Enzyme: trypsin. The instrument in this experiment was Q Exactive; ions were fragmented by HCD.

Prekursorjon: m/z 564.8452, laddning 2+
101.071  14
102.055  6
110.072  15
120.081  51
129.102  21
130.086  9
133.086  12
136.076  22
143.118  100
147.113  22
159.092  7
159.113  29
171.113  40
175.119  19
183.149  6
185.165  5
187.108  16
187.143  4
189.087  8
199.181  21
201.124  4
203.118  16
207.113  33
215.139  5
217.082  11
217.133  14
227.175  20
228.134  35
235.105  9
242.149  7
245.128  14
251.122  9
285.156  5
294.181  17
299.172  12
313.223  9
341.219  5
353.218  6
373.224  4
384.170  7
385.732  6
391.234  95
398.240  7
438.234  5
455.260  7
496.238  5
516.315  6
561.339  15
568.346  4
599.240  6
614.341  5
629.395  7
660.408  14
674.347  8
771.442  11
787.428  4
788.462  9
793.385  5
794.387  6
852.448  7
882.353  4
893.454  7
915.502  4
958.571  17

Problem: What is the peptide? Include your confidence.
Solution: AVGLQVGIPFK - very strong

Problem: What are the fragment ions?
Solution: a2 143.118, y3 391.234, Imm-F 120.081, b2 171.113, b3 228.134, y1 147.113, y1-H2O 129.102, y2 294.181, y9 958.571, y5 561.339, int(PF-CO) 217.133, int(PF) 245.128, y6 660.408, Imm-Q 101.071, int(GLQ) 299.172, y7-NH3 771.442, y1-NH3 130.086, y7 788.462, a4 313.223, int(VGLQ) 398.240, int(LQ) 242.149, int(QVG) 285.156, b4 341.219, y3-H2O 373.224, b6 568.346

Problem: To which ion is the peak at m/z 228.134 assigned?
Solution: Peak at m/z 228.134, assigned b3: the first 3 residues (AVG), charge 1+.